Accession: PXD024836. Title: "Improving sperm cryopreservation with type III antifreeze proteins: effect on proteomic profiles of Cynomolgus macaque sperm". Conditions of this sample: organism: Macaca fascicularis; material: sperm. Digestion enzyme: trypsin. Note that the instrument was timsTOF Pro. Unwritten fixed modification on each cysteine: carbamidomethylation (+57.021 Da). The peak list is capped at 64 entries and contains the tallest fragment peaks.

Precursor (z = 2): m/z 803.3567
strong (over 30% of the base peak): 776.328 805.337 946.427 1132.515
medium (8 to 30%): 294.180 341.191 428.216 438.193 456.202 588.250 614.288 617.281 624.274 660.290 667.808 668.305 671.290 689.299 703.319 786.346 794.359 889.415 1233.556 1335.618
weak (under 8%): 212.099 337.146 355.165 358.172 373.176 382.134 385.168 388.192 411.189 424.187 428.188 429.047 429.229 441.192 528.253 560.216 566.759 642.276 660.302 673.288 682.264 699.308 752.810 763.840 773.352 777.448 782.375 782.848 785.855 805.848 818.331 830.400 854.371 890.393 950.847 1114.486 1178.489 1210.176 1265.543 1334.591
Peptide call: EAATTWGLSTCSHGK, very high, 99%
Chemical formula: C67H104N20O24S | Error: -16.5 ppm | Matched intensity: 60% | Bond coverage: 11 of 14 | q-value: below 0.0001 | Observed mass: 1604.699 Da
Fragment annotation: 946.427 [y9] | 776.328 [y7] | 1132.515 [y10] | 794.359 [precursor-H2O^2] | 456.202 [b5-H2O] | 889.415 [y8] | 617.281 [y11^2] | 703.319 [y13^2] | 341.191 [y3] | 668.305 [y12^2 M+1] | 588.250 [y5] | 667.808 [y12^2] | 689.299 [y6] | 1233.556 [y11] | 428.216 [y4] | 671.290 [y6-H2O] | 566.759 [y10^2] | 699.308 [b7-H2O] | 411.189 [y4-NH3] | 642.276 [b6-H2O] | 1178.489 [b11] | 355.165 [b4-H2O] | 1265.543 [b12] | 1334.591 [y12] | 830.400 [b8] | 660.302 [b6] | 1114.486 [y10-H2O] | 373.176 [b4]